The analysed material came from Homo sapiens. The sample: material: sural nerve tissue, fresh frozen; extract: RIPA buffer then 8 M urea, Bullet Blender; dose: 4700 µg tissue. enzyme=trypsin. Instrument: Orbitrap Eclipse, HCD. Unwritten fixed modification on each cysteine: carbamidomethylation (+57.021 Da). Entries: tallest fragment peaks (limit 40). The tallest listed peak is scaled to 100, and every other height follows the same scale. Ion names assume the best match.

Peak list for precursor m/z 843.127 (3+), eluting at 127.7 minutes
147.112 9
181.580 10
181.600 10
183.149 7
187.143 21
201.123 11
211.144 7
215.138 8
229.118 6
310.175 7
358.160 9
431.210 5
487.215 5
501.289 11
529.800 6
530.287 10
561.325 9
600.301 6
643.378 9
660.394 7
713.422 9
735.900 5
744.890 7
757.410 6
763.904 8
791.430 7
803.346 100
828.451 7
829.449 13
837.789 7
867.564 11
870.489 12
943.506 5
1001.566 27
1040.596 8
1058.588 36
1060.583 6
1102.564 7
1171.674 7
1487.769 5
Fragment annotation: 1058.59: y10, 1001.57: y9, 187.14: a2, 829.45: y17^2, 870.49: b8, 501.29: y9^2, 201.12: int VT, 530.29: b5, 147.11: y1, 643.38: b6, 561.33: y5, 1040.60: b10, 215.14: b2, 660.39: y6, 183.15: int PL-CO, 791.43: y7, 211.14: int PL, 1171.67: y11, 229.12: int DL, 757.41: b7, 529.80: y10^2, 1487.77: y15, 431.21: b4
Putative peptide: TITDVINIGIGGSDLGPLMVTEALK
ID confidence: 99%
Modified residues: none; Formula: C111H191N27O37S; Theoretical neutral mass: 2526.3615 Da; Cleavages seen: 14 of 24; Protein's organism: Homo sapiens; Order taken from the database: T1-I2, T3-D4, G9-I10, G11-D14, P17-L18, T21-L24